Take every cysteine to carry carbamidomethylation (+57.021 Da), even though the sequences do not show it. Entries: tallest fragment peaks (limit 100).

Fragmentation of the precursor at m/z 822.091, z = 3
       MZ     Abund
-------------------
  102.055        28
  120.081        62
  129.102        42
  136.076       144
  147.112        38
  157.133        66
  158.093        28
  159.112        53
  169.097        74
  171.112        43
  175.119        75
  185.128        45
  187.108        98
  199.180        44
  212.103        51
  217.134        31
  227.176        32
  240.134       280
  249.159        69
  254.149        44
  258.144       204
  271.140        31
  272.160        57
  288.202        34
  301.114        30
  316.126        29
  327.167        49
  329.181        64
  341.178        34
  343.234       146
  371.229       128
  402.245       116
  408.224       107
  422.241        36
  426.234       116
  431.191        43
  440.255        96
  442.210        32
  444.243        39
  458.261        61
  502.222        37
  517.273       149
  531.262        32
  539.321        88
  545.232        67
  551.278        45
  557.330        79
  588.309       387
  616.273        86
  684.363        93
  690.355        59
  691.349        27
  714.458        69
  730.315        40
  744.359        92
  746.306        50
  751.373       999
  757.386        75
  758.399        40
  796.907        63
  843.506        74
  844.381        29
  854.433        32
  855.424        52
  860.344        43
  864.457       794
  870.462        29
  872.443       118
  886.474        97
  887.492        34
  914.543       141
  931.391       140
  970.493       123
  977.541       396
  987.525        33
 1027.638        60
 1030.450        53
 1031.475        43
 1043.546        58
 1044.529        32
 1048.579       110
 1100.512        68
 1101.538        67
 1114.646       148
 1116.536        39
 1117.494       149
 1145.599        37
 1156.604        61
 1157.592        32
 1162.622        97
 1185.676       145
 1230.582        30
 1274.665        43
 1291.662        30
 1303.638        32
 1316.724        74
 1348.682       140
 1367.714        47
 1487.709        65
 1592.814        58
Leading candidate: VSAISVSNNPFGENALLYADNLR
Chance of being right: 99%
Formula: C108H170N30O36
Calculated mass: 2463.2394 Da
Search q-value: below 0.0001
Neutral mass: 2463.251 Da
Residues whose order the peaks leave open: V1-S2, S7-N8, P10-F11
Matched peaks:
751.37,y6
864.46,y7
977.54,y8
588.31,y5
240.13,b3-18
258.14,b3
517.27,y4
343.23,a4
136.08,imm. Y
1348.68,y12
371.23,b4
872.44,b9
402.25,y3
1048.58,y9
187.11,b2
1162.62,y10
440.26,b5-18
539.32,b6-18
616.27,int(PFGENA)
557.33,b6
175.12,y1
169.10,b2-18
545.23,int(PFGEN)
157.13,int(AI-28)
1487.71,b15
796.91,y14(2+)
120.08,imm. F
458.26,b5
1592.81,y14
272.16,int(SAI)
159.11,a2
855.42,b9-17
212.10,int(NP)
185.13,int(AI)
254.15,int(SAI-18)
199.18,int(LL-28)
431.19,int(PFGE)
758.40,b8
1145.60,y10-17
288.20,y2
227.18,int(LL)
854.43,b9-18
1291.66,y11
301.11,int(GEN)
316.13,int(SNN)
158.09,y1-17
102.06,imm. E
Another precursor seems to contribute: SVAAMASLAEGIQGLVK, 2+, precursor 822.95. Ions: y1 147.11, b4 329.18, b6 531.26, y11 1114.65, y12 1185.68, y13 1316.72

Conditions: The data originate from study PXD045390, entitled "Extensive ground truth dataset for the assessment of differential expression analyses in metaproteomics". The peptides result from digestion with trypsin. Fragmentation was carried out by HCD, with Orbitrap Exploris 480 as the instrument.